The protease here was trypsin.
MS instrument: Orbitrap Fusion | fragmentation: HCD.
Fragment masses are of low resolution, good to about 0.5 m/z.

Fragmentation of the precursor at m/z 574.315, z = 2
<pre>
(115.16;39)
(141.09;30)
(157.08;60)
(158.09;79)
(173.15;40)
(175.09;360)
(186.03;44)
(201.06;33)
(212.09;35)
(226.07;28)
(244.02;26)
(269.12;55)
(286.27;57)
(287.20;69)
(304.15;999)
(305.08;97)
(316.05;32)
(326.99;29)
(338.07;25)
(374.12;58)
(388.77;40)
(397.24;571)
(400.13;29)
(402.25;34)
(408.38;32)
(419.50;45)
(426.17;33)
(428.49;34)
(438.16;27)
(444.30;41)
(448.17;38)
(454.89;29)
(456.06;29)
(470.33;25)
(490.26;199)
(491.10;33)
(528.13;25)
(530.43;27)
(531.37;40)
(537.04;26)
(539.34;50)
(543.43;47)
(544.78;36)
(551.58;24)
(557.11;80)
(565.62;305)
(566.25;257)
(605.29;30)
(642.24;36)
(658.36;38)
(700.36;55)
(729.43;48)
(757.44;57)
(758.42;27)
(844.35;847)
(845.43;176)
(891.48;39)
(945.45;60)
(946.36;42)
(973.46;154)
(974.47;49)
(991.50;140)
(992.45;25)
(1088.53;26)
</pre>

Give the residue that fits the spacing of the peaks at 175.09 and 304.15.
Gap 129.06: glutamate (E), residue mass 129.04.

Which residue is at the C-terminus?
Arginine, i.e. R.

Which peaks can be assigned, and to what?
y2 at 304.15, b7 at 844.35, y1 at 175.09, parent-H2O++ at 565.62, parent-NH3++ at 566.25, y4 at 490.26, b7 isotope at 845.43, b8 at 973.46, y8 at 991.50, y1-NH3 at 158.09, y2-NH3 at 287.20, a8 at 945.45, y1-H2O at 157.08, y3-NH3 at 374.12, b6 at 757.44, y6 at 700.36, a6 at 729.43, b3 at 448.17, b5 at 658.36, y4 isotope at 491.10, b6 isotope at 758.42, y8 isotope at 992.45

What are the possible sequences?
RYQPLVSER - 0.99

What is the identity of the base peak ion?
That peak, m/z 304.15, is y2: the last 2 residues (ER), charge 1+.

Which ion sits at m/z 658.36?
Peak m/z 658.36 -> b5: the first 5 residues (RYQPL), charge 1+.

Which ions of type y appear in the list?
y1, y2, y4, y6 and y8.